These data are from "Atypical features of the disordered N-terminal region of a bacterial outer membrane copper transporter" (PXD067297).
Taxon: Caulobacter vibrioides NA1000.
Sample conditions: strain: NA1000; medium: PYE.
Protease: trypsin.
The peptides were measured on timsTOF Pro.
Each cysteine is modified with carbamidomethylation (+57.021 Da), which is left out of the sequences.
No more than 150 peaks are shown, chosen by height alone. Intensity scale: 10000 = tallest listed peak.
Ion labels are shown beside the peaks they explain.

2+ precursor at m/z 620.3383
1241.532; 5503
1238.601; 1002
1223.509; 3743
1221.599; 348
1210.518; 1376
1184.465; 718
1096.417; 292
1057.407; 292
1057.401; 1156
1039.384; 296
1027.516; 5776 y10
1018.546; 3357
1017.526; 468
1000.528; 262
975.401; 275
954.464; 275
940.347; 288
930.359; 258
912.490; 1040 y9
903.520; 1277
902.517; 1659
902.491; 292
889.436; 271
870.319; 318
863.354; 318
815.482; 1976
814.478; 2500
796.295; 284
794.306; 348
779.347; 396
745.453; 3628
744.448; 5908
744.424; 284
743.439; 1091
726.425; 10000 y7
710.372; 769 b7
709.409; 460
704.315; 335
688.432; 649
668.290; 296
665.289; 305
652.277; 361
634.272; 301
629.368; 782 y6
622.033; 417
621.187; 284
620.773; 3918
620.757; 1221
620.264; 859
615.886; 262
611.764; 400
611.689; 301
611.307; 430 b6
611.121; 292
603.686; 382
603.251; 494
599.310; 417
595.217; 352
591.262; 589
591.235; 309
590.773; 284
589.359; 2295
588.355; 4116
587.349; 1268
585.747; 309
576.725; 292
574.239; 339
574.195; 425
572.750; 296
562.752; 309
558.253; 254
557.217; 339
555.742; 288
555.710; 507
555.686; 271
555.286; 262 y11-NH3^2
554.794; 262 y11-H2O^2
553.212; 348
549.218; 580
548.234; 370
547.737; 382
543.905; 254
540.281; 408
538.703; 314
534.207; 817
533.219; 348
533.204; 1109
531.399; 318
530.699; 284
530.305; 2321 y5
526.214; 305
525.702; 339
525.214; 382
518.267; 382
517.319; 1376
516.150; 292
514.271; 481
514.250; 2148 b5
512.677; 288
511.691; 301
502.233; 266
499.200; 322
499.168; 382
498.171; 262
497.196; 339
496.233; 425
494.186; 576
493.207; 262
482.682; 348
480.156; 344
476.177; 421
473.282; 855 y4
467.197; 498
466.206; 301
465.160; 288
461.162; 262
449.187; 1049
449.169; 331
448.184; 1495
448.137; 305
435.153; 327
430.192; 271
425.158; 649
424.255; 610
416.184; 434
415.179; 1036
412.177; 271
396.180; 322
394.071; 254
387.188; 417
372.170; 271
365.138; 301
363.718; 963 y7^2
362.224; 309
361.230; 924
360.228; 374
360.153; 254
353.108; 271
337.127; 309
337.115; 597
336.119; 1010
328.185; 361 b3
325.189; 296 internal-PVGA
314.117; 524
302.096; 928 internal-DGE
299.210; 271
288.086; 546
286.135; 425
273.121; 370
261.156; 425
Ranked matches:
1) LVDGEPVGAINR, very high, 99%
Modified residues: none
Formula: C53H90N16O18
Precursor error: +0.1 ppm
Intensity explained: 22%
Backbone bonds with an ion: 6 of 11
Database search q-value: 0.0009
Protein match: Glutathione synthetase (gshB, Q9ABS9)
Precursor neutral mass: 1238.662 Da
Residues whose order the peaks leave open: L1-V2, G4-E5, A9-R12